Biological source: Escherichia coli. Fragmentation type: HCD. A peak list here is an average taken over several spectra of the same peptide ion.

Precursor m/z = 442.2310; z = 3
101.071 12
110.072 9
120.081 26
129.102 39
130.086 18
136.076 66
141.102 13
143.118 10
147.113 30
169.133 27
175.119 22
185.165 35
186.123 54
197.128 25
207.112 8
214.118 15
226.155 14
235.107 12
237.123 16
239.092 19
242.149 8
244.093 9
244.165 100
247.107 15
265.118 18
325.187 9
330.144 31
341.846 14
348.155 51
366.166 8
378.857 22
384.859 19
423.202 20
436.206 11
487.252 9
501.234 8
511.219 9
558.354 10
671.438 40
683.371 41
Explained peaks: immonium Q (101.071), y1-H2O (129.102), y1-NH3 (130.086), immonium Y (136.076), y1 (147.113), int. PV-CO (169.133), int. PV (197.128), y2-H2O (226.155), a2 (237.123), int. QD (244.093), y2 (244.165), b2-H2O (247.107), b2 (265.118), int. PVQ (325.187), b3-H2O (348.155), b3 (366.166), y4 (487.252), b4-H2O (511.219), y6 (683.371)
Rank 1: YTTYIPVQDPK - 0.99
Modifications: none
Monoisotopic mass: 1323.6711 Da
Bond coverage: 6 of 10
Protein match: ATP-dependent zinc metalloprotease FtsH (ftsH, P0AAI3)
Protein positions: 66-76
Species: Escherichia coli